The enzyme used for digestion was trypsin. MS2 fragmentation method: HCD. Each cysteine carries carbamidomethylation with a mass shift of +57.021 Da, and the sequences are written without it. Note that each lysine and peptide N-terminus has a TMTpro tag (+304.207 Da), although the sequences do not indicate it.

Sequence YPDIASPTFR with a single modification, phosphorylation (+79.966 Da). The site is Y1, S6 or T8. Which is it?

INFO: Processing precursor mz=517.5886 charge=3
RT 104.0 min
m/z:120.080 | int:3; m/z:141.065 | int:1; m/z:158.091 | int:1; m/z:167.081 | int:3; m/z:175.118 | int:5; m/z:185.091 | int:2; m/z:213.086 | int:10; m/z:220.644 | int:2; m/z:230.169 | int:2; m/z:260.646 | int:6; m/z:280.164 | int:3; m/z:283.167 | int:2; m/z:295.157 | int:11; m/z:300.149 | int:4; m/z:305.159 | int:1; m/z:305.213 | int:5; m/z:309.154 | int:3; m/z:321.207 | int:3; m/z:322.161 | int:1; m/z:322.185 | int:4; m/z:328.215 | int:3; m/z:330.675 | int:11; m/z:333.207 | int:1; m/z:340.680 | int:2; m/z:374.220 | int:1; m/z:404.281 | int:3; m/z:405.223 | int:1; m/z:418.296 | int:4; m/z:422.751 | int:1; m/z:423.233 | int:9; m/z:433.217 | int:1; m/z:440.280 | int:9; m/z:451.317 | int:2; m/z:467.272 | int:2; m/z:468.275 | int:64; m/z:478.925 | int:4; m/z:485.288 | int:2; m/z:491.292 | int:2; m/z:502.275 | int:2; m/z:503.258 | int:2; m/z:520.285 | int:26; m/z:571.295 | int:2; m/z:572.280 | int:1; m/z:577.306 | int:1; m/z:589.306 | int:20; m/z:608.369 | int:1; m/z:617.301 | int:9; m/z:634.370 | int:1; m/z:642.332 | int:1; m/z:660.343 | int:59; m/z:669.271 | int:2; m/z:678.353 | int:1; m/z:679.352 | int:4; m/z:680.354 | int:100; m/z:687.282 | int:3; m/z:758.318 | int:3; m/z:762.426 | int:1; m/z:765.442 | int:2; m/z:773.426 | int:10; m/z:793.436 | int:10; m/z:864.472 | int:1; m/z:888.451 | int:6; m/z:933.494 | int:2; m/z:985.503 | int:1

ion(s): y4++ at 260.646, y3 at 423.233 and y4 at 520.285 | fits: S6 | does not fit: T8. b1 at 468.275, b3 at 680.354 and b4 at 793.436: consistent with S6, not with Y1. The modification is assigned to S6: YPDIAS(+79.97)PTFR.

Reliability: 99%
Matched peaks: 120.080 = imm(F), 158.091 = y1-NH3, 175.118 = y1, 185.091 = int PD-CO, 213.086 = int PD, 260.646 = y4++, 295.157 = y5-H3PO4++, 305.159 = y2-NH3, 305.213 = intact tag, 322.185 = y2, 330.675 = y6-H3PO4++, 405.223 = y3-H2O, 423.233 = y3, 440.280 = a1, 468.275 = b1, 502.275 = y4-H2O, 503.258 = y4-NH3, 520.285 = y4, 589.306 = y5-H3PO4, 660.343 = y6-H3PO4, 669.271 = y5-H2O, 680.354 = b3, 687.282 = y5, 758.318 = y6, 765.442 = a4, 773.426 = y7-H3PO4, 793.436 = b4, 864.472 = b5, 888.451 = y8-H3PO4, 933.494 = b6-H3PO4, 985.503 = y9-H3PO4